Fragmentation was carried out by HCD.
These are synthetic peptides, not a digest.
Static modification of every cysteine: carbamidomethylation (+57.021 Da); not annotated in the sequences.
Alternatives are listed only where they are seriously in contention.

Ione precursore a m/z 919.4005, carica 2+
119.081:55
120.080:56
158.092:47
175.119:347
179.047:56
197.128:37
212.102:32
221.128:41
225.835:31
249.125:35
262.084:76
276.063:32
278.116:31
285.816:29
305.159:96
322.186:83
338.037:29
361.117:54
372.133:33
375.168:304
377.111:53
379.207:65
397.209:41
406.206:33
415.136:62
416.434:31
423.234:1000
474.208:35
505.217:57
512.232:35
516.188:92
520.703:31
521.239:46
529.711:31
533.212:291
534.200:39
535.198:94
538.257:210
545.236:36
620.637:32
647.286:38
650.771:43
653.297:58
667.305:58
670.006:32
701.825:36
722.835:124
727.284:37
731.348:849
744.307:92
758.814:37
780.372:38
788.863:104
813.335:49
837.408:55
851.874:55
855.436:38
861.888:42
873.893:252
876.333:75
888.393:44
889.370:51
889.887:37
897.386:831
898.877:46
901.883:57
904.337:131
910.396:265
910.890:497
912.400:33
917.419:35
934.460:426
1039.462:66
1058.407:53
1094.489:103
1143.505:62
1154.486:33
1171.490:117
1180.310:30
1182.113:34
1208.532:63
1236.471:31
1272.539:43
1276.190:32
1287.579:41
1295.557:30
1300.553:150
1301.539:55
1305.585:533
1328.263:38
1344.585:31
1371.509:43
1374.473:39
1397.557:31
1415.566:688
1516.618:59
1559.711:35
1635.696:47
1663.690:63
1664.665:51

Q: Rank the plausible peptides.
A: TCDRPNCPGIEDTFR
Estimated confidence: firm, 99%

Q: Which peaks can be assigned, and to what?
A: 120.080: imm F | 158.092: y(1)-NH3 | 175.119: y(1) | 212.102: internal PN | 221.128: internal TF-CO | 249.125: internal TF | 262.084: b(2) | 276.063: internal CD | 305.159: y(2)-NH3 | 322.186: y(2) | 372.133: internal PNC | 377.111: b(3) | 397.209: internal PGIE | 406.206: y(3)-NH3 | 423.234: y(3) | 505.217: a(4) | 512.232: internal PGIED | 516.188: b(4)-NH3 | 520.703: b(9)-H2O++ | 521.239: y(4)-NH3 | 529.711: b(9)++ | 533.212: b(4) | 538.257: y(4) | 650.771: b(11)++ | 653.297: y(11)++ | 667.305: y(5) | 722.835: y(12)-NH3++ | 727.284: b(6)-NH3 | 731.348: y(12)++ | 744.307: b(6) | 758.814: b(13)++ | 788.863: y(13)++ | 837.408: y(7) | 904.337: b(7) | 910.396: p-H2O++ | 910.890: p-NH3++ | 934.460: y(8) | 1058.407: b(9) | 1094.489: y(9) | 1143.505: a(10) | 1171.490: b(10) | 1208.532: y(10) | 1272.539: a(11) | 1287.579: y(11)-H2O | 1300.553: b(11) | 1305.585: y(11) | 1397.557: b(12)-H2O | 1415.566: b(12) | 1516.618: b(13) | 1663.690: b(14)